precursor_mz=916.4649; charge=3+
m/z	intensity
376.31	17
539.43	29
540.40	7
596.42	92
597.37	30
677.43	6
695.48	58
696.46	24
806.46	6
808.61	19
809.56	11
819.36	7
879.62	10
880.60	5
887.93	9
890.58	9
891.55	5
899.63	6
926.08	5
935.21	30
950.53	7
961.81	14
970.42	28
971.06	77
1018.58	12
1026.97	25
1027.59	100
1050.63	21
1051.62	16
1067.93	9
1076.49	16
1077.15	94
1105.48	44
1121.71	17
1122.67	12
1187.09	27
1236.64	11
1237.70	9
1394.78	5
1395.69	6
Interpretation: [+229.1629]-AYIDNLMADGTC[+57.0215]QDAAIVGYK[+229.1629]
Certainty: 99%
PTMs: a TMT 6/10/11-plex tag on the N-terminus, carbamidomethylation on C12 and a TMT 6/10/11-plex tag on K21; Monoisotopic mass: 2746.3712 Da; Bond coverage: 12 of 20; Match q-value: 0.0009; Protein match: Profilin-1 (PFN1, P07737); Organism: Homo sapiens; Termini: one end was not made by the enzyme; Stretches of unproven order: A1-N5, L6-M7, G10-T11, C12-D14
Fragment assignments: 376.31 -> y1+, 539.43 -> y2+, 540.40 -> y2+ iso1, 596.42 -> y3+, 597.37 -> y3+ iso1, 695.48 -> y4+, 696.46 -> y4+ iso1, 806.46 -> b5+, 808.61 -> y5+, 809.56 -> y5+ iso1, 879.62 -> y6+, 880.60 -> y6+ iso1, 890.58 -> b14-H2O++, 899.63 -> b14++, 926.08 -> b15-H2O++, 935.21 -> b15++, 950.53 -> y7+, 970.42 -> b16++, 1026.97 -> b17++, 1050.63 -> b7+, 1051.62 -> b7+ iso1, 1076.49 -> b18++, 1105.48 -> b19++, 1121.71 -> b8+, 1122.67 -> b8+ iso1, 1236.64 -> b9+, 1237.70 -> b9+ iso1, 1394.78 -> b11+

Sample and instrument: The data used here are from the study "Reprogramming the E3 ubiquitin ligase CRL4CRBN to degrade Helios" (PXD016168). Organism: Homo sapiens. Sample conditions: run type: fraction series; strain: Jurkat; material: cells; health: T-cell acute lymphoblastic leukemia cell line; time: 4 hours; tmt channels: vehicle (DMSO) x3, ALV1 1 µM, ALV2 1 µM; fraction: 22. enzyme=trypsin. Spectra were acquired by CID fragmentation; the instrument was Orbitrap Fusion Lumos. Low-resolution MS/MS; allow 0.5 m/z on fragment masses.